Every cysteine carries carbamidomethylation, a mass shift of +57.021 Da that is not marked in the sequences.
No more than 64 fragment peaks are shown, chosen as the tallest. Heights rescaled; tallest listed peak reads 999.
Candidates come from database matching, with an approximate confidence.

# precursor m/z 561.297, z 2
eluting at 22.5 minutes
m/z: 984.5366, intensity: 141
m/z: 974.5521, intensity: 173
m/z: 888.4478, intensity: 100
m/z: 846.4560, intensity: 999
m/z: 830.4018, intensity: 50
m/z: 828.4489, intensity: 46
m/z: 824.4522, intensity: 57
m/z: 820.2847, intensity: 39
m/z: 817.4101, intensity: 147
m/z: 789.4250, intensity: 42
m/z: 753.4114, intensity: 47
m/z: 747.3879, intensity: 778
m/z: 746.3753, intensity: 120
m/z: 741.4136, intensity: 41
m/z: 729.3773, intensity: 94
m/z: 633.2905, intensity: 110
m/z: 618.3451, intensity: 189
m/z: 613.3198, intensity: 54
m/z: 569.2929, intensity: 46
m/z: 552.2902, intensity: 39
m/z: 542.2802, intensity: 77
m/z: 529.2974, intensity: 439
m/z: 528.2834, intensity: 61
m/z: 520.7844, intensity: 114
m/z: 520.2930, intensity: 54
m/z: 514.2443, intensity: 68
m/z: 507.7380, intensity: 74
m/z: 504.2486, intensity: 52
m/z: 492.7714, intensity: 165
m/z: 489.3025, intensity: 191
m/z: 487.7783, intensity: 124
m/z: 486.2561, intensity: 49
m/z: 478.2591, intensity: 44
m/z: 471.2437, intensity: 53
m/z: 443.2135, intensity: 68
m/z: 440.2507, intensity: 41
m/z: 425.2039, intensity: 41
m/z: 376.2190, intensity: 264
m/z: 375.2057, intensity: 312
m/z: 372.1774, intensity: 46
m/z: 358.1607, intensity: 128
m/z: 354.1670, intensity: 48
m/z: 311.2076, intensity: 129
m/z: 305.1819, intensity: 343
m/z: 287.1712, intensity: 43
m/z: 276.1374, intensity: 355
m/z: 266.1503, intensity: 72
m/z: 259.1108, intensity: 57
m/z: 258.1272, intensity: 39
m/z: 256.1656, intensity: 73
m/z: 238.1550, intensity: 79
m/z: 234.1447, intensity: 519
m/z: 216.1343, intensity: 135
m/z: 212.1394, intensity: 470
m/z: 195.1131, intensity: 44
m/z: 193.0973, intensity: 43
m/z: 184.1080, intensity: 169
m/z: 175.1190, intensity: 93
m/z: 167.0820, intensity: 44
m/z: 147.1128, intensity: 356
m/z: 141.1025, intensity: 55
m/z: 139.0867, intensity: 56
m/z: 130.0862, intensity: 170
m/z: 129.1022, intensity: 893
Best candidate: M[Oxidation]KVEEIAASK
Est. probability: 99%
Modifications: oxidation on M1 | Theoretical neutral mass: 1120.5798 Da | Intensity explained: 83% | Cleavages seen: 9 of 9 | Protein's organism: Homo sapiens | Residues whose order the peaks leave open: none
Fragment assignments: 147.11 = y1, 234.14 = y2, 305.18 = y3, 376.22 = y4, 489.30 = y5, 618.35 = y6, 747.39 = y7, 846.46 = y8, 974.55 = y9, 487.78 = y9^2, 276.14 = b2, 375.21 = b3, 504.25 = b4, 633.29 = b5, 746.38 = b6, 817.41 = b7, 888.45 = b8, 129.10 = y1-H2O, 130.09 = y1-NH3, 216.13 = y2-H2O, 287.17 = y3-H2O, 729.38 = y7-H2O, 828.45 = y8-H2O, 212.14 = b2-CH4SO, 258.13 = b2-H2O, 259.11 = b2-NH3, 311.21 = b3-CH4SO, 440.25 = b4-CH4SO, 569.29 = b5-CH4SO, 753.41 = b7-CH4SO, 824.45 = b8-CH4SO, 529.30 = precursor-CH4SO^2, 552.29 = precursor-H2O^2, 256.17 = int. IAA, 354.17 = int. EEI-H2O, 358.16 = int. VEE, 372.18 = int. EEI, 443.21 = int. EEIA, 471.24 = int. VEEI, 486.26 = int. KVEE

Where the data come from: Source organism: Homo sapiens. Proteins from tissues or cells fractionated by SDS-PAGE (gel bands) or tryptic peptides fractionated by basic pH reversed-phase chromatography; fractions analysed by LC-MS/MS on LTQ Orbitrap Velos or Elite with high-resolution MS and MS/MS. Sample details: clinical group: histologically normal; time: fetal; material: gut; extract: basic reversed-phase peptide fractionation; method: basic reversed-phase fractionation, LTQ Orbitrap Elite; fraction: 15. The fragments were produced by HCD.